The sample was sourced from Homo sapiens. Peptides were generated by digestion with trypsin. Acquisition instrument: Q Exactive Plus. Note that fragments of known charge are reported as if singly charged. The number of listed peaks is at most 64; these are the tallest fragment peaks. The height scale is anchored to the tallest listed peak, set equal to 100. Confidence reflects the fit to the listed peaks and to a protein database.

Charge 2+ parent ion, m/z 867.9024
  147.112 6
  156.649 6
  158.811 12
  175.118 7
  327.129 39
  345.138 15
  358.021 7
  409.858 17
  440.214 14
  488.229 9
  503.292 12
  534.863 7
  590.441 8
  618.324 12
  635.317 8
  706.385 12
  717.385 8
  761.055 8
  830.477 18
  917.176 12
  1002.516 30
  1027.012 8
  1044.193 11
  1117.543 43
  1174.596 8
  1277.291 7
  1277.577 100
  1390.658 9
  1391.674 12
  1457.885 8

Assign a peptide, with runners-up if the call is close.
AADSIC[Carbamidomethyl]DGDLVDSQIR, 0.99

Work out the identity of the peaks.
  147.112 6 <unknown>
  156.649 6 <unknown>
  158.811 12 <unknown>
  175.118 7 <y1>
  327.129 39 <b4-H2O>
  345.138 15 <b4>
  358.021 7 <unknown>
  409.858 17 <unknown>
  440.214 14 <b5-H2O>
  488.229 9 <unknown>
  503.292 12 <y4>
  534.863 7 <unknown>
  590.441 8 <unknown>
  618.324 12 <y5>
  635.317 8 <unknown>
  706.385 12 <unknown>
  717.385 8 <y6>
  761.055 8 <unknown>
  830.477 18 <y7>
  917.176 12 <unknown>
  1002.516 30 <y9>
  1027.012 8 <unknown>
  1044.193 11 <unknown>
  1117.543 43 <y10>
  1174.596 8 <unknown>
  1277.291 7 <unknown>
  1277.577 100 <y11>
  1390.658 9 <y12>
  1391.674 12 <unknown>
  1457.885 8 <unknown>